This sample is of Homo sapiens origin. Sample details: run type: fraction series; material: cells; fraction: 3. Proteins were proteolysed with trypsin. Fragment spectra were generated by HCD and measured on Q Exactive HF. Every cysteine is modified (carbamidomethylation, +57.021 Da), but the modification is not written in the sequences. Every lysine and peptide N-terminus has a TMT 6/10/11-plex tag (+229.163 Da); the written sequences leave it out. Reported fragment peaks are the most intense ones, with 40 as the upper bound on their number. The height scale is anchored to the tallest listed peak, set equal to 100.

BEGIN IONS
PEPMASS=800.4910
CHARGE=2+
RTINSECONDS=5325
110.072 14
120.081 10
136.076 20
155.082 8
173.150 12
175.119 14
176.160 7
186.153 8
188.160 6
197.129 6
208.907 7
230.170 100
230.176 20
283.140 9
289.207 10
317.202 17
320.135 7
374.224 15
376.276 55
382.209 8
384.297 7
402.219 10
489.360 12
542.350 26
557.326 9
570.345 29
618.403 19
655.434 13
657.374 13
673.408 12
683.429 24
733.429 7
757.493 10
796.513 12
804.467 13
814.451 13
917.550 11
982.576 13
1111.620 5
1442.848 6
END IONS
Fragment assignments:
y(1) +K	376.276
y(2) +I	489.360
y(3) +E	618.403
y(4) +D	733.429
y(5) +A	804.467
y(6) +L	917.550
b(1) +S	317.202
b(2) +G	374.224
b(4) +PV	570.345
b(5) +I	683.429
b(6) +L	796.513
b(8) +AD	982.576
b(9) +E	1111.620
a(1)	289.207
a(4)	542.350
a(5)	655.434
cleaved tag	230.170
Peptide call: SGPVILADEIK
ID confidence: 99%
PTMs: only the fixed ones
Calculated monoisotopic mass: 1598.9649 Da
Share of listed intensity explained: 62%
Bonds covered: 9 of 10
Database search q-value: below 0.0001